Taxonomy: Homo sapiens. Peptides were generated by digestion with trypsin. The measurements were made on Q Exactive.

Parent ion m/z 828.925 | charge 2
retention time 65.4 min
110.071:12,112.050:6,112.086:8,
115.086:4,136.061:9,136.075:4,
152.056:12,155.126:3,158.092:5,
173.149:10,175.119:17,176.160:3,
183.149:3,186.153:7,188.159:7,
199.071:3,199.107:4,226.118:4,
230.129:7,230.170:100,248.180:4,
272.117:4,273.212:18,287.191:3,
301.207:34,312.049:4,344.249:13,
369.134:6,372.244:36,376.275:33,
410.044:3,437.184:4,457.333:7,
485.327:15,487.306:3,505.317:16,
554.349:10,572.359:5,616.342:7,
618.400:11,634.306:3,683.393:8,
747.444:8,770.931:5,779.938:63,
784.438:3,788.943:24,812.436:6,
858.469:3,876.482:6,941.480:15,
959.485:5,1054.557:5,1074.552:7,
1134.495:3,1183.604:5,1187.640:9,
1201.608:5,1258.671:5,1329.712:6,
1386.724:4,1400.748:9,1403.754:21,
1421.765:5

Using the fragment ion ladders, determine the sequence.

For precursor m/z 828.925 and charge 2+: neutral mass 1655.835 Da.

y fragments, read from the C-terminus, starting with one water and one proton (19.018):
y1 376.275: +357.257 = K(+229.16)
y2 505.317: +129.042 = E
y3 618.400: +113.083 = L/I
y4 747.444: +129.044 = E
y5 876.482: +129.038 = E
From the end of the y ladder to the whole peptide (MH+): 780.36 = unidentified residues

b series from the N-terminal end, starting value H+ (1.007):
b1 301.207: +300.200 = A with the terminal +229.16
b2 372.244: +71.037 = A
b3 485.327: +113.083 = L/I

Given the precursor mass, the b ion at 485.327 and the y ion at 876.482 break bonds that are 296.04 apart: unidentified residues

The steps fix (+229.16)-AAL<296.04>EELEK(+229.16), where a mass stands for residues that they leave open. Leu and Ile weigh the same, so both are written L.

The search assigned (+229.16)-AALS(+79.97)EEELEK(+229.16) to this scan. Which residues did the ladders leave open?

S(+79.97)E accounts for the 296.04 gap (calc. 296.041).
Its calculated mass is 1655.842 Da, and the precursor gives 1655.835.

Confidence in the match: 90%
Fragment matches:
y1: 376.275
y2: 505.317
y3: 618.400
y4: 747.444
y5: 876.482
b1: 301.207
b2: 372.244
b3: 485.327
y2-H2O: 487.306
y5-H2O: 858.469
y7-H3PO4: 1074.552
y8-H3PO4: 1187.640
y9-H3PO4: 1258.671
b4-H3PO4: 554.349
b5-H3PO4: 683.393
b6-H3PO4: 812.436
b7-H3PO4: 941.480
b8-H3PO4: 1054.557
b9-H3PO4: 1183.604
a1: 273.212
a2: 344.249
a3: 457.333
parent-H3PO4^2: 779.938
tag ion: 230.170